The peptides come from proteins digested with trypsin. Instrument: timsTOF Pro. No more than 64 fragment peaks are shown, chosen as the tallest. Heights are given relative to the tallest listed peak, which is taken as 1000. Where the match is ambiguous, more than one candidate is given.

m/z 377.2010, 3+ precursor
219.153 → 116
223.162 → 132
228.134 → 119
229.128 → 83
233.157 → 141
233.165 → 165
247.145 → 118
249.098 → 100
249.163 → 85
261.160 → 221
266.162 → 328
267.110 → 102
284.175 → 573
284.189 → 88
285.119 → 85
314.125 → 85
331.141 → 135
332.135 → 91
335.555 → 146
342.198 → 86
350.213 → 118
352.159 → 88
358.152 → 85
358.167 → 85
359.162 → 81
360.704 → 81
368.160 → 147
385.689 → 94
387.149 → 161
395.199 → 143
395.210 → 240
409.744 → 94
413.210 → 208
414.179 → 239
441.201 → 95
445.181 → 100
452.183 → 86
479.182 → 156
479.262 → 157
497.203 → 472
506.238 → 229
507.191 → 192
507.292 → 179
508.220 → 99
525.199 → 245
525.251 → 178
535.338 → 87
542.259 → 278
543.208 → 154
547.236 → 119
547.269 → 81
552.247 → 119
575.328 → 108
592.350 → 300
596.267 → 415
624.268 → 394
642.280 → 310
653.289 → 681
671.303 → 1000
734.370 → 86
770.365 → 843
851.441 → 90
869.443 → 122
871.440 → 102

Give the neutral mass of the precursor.
1128.581 Da. Working: subtract the proton mass 1.00728 from the m/z, then multiply by 3.

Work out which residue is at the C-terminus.
K (lysine).

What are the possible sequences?
LFVVEEEHK - near certain, 99%

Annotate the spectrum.
233.17 is a2+ | 261.16 is b2+ | 266.16 is y2-H2O+ | 284.18 is y2+ | 385.69 is y6++ | 395.20 is y3-H2O+ | 413.21 is y3+ | 525.20 is internal EEEH | 542.26 is y4+ | 653.29 is y5-H2O+ | 671.30 is y5+ | 770.37 is y6+ | 851.44 is y7-H2O+ | 869.44 is y7+

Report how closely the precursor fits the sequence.
Taking 377.2011 as the calculated m/z, the error equals -0.3 ppm.

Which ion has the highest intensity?
You are looking at y5+ at m/z 671.303, which corresponds to the last 5 residues (EEEHK), charge 1+.

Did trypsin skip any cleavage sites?
No missed cleavages.

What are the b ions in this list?
b2.